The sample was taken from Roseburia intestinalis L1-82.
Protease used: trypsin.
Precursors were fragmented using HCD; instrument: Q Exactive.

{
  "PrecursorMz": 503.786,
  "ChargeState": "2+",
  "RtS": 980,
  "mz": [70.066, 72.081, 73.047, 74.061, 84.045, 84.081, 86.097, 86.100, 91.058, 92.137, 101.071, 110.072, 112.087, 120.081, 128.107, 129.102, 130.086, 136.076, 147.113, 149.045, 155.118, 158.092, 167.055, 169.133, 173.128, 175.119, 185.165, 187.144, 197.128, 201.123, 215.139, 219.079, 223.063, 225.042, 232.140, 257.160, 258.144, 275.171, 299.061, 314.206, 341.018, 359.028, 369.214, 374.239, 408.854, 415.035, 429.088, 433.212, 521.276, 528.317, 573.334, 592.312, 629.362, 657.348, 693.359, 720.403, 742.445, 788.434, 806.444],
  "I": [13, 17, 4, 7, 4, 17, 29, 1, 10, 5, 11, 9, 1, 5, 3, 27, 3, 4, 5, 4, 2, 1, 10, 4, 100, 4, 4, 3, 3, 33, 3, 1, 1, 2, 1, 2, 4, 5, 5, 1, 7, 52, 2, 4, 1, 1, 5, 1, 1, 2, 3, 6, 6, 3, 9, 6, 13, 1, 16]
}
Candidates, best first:
  TVLTAM[Oxidation]VQK - high, 99%
Elemental formula: C43H79N11O14S
Source protein: Cell envelope-like function transcriptional attenuator common domain protein (yvhJ, C7G773)
Organism: Roseburia intestinalis
Neutral mass: 1005.557 Da
Order not shown by the fragments: T1-V2
Explained peaks: immonium V = 72.081, a1 = 74.061, immonium Q-NH3 = 84.045, immonium K-NH3 = 84.081, immonium L/I = 86.097, immonium Q = 101.071, y1-H2O = 129.102, y1-NH3 = 130.086, y1 = 147.113, a2 = 173.128, int(LT-CO) = 187.144, int(LT-H2O) = 197.128, b2 = 201.123, int(LT) = 215.139, int(AM[Oxidation]) = 219.079, y2-H2O = 257.160, y2-NH3 = 258.144, y2 = 275.171, b3 = 314.206, y3 = 374.239, int(LTAM[Oxidation]) = 433.212, y4 = 521.276, y5-CH4SO = 528.317, y5 = 592.312, y6-CH4SO = 629.362, y6 = 693.359, y7-CH4SO = 742.445, y7-H2O = 788.434, y7 = 806.444